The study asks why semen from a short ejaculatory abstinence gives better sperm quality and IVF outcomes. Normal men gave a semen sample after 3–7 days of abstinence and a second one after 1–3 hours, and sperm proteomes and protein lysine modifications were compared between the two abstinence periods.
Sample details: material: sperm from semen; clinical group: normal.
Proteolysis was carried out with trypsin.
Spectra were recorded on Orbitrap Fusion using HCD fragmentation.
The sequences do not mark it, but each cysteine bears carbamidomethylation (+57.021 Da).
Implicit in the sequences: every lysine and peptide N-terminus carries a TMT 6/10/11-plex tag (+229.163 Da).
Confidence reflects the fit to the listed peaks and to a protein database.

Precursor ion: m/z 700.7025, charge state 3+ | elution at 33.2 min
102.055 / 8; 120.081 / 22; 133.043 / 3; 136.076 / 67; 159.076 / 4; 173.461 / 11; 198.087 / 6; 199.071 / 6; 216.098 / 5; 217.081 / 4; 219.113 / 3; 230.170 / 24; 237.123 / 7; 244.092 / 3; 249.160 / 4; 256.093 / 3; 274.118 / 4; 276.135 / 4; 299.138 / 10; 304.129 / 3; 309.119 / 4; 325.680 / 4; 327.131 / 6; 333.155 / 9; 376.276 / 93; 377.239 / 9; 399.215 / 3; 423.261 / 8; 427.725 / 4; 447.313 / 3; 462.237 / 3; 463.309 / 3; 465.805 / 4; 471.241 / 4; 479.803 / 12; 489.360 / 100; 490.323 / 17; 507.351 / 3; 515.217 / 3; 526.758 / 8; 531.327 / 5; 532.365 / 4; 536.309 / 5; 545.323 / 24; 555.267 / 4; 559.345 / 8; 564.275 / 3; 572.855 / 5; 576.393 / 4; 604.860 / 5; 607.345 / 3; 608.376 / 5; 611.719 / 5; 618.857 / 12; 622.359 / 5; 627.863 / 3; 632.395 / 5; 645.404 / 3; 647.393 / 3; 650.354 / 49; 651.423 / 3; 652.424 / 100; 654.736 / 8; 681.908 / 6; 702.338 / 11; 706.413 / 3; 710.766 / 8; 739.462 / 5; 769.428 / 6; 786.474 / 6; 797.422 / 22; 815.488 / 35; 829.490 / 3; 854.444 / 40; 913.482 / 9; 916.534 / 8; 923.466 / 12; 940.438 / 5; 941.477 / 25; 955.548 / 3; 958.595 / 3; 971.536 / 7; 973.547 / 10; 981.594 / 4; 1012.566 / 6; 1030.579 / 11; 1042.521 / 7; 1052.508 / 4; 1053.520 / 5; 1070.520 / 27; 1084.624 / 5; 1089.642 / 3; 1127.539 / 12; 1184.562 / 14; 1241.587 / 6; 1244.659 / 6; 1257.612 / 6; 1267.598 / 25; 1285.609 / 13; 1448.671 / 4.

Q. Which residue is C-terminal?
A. Lysine (K)

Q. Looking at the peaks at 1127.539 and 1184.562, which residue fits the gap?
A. Gap of 57.023 observed, consistent with residue mass 57.021 for glycine (G).

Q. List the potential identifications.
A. {"FLCFGSEGGTYYIK": "99%"}

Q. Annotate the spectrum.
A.
m/z 652.424: y3
m/z 489.360: y2
m/z 376.276: y1
m/z 136.076: immonium Y
m/z 650.354: b3
m/z 854.444: b5
m/z 815.488: y4
m/z 1070.520: b7
m/z 941.477: b6
m/z 1267.598: b10-H2O
m/z 230.170: tag ion
m/z 797.422: b4
m/z 120.081: immonium F
m/z 490.323: b2
m/z 1184.562: b9
m/z 1285.609: b10
m/z 1127.539: b8
m/z 923.466: b6-H2O
m/z 1030.579: y7
m/z 973.547: y6
m/z 377.239: b1
m/z 913.482: a6
m/z 102.055: immonium E
m/z 916.534: y5
m/z 1042.521: a7
m/z 1012.566: y7-H2O
m/z 769.428: a4
m/z 1257.612: a10
m/z 199.071: internal-SE-H2O
m/z 198.087: internal-GGT-H2O
m/z 1053.520: b7-H2O 13C
m/z 622.359: a3
m/z 216.098: internal-GGT
m/z 1052.508: b7-H2O
m/z 1448.671: b11
m/z 217.081: internal-SE
m/z 159.076: internal-GT
m/z 133.043: immonium C(cam)
m/z 244.092: internal-EGG
m/z 955.548: y6-H2O

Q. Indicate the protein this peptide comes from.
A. RNA-binding protein RO60 (RO60, P10155), residues 36 to 49.

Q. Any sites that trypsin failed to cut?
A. None were missed.

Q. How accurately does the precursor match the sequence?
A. +2.5 ppm, based on a calculated m/z of 700.7007.